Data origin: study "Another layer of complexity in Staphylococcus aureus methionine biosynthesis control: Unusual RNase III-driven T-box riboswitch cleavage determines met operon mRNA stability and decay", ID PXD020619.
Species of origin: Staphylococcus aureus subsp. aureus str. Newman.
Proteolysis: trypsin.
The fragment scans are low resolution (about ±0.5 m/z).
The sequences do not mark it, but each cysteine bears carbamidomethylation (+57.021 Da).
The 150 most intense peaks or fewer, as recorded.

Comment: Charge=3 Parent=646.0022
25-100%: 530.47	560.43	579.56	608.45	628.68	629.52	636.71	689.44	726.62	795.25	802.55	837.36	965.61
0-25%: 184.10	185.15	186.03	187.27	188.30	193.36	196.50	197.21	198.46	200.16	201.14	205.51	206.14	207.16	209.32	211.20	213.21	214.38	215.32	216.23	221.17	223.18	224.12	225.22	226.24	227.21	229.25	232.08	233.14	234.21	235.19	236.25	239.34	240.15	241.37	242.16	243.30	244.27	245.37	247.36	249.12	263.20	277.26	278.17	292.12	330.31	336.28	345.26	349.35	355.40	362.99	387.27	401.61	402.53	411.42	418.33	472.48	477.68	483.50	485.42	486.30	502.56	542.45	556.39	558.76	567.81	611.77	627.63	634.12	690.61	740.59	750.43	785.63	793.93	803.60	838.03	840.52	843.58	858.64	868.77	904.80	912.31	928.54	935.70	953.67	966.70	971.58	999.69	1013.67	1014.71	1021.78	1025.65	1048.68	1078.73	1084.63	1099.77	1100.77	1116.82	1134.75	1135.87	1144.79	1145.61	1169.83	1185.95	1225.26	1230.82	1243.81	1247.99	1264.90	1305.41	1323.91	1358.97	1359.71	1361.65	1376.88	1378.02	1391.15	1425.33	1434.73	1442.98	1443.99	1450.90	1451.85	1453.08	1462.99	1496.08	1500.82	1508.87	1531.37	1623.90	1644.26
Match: LSFHGQSTIYLEGNNKK, 0.99
Modified residues: none
Formula: C86H134N24O27
Theoretical neutral mass: 1934.9850 Da
Mass error: -0.1 ppm
Matched intensity: 53%
Bonds covered: 10 of 16
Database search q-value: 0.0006
Protein's organism: Staphylococcus aureus
Residues whose order the peaks leave open: G5-Q6, S7-T8, G13-K17
Peaks accounted for: 345.26 y6++, 483.50 y8++, 530.47 y14+++, 558.76 b10-H2O++, 560.43 y5, 567.81 b10++, 579.56 y15+++, 608.45 y16+++, 634.12 y11++, 689.44 y6, 690.61 y6 isotope, 726.62 y13++, 795.25 y14++, 802.55 y7, 803.60 y7 isotope, 840.52 b8-H2O, 858.64 b8, 868.77 y15++, 912.31 y16++, 953.67 b9-H2O, 965.61 y8, 966.70 y8 isotope, 971.58 b9, 1078.73 y9, 1134.75 b10, 1135.87 b10 isotope